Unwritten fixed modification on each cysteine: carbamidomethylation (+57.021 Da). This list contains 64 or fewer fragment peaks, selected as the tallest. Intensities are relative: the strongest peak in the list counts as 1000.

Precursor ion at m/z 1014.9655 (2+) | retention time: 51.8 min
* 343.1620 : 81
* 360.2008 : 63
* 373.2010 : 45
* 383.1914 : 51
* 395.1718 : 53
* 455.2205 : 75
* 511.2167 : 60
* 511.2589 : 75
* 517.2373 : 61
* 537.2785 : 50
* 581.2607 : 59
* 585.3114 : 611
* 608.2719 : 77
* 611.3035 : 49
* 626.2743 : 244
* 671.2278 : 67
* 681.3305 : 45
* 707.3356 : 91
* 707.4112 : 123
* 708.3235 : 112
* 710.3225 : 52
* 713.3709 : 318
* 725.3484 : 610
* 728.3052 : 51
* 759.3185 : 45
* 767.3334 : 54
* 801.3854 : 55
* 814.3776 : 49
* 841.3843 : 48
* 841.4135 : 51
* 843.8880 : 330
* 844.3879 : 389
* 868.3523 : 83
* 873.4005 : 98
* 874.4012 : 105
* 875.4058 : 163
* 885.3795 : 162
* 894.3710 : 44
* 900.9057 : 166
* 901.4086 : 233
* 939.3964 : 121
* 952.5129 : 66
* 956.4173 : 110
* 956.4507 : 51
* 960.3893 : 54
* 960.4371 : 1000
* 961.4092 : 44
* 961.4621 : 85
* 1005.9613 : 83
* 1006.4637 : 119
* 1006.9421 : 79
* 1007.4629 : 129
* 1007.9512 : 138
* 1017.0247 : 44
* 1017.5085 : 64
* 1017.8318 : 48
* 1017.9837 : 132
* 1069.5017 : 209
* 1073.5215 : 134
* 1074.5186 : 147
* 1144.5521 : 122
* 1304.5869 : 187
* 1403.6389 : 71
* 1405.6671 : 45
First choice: VENPADVCAISCQPQGQR
Match confidence: secure, 99%
PTMs: only the fixed ones
Bonds covered: 12 of 17
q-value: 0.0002
Precursor neutral mass: 2027.916 Da
Specificity: one end was not made by the enzyme
Residues whose order the peaks leave open: V1-E2, P4-A5, P14-Q15, G16-R18
Labelled peaks:
* 343.16 = b3
* 360.20 = y3
* 383.19 = int PADV
* 511.26 = b5
* 585.31 = y5
* 608.27 = b6-H2O
* 626.27 = b6
* 707.34 = b7-H2O
* 708.32 = b7-NH3
* 713.37 = y6
* 725.35 = b7
* 843.89 = y15^2
* 844.39 = y15^2+i
* 868.35 = b8-NH3
* 873.40 = y7
* 874.40 = y7+i
* 885.38 = b8
* 900.91 = y16^2
* 901.41 = y16^2+i
* 939.40 = b9-NH3
* 956.42 = b9
* 960.44 = y8
* 1005.96 = parent-H2O^2
* 1006.46 = parent-NH3^2
* 1069.50 = b10
* 1073.52 = y9
* 1074.52 = y9+i
* 1144.55 = y10
* 1304.59 = y11
* 1403.64 = y12

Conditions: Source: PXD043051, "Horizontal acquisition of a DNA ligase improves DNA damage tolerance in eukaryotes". Species: Adineta vaga. Conditions of this sample: material: whole animal soluble protein extract. Proteolysis: trypsin. Mass spectrometer: timsTOF Pro.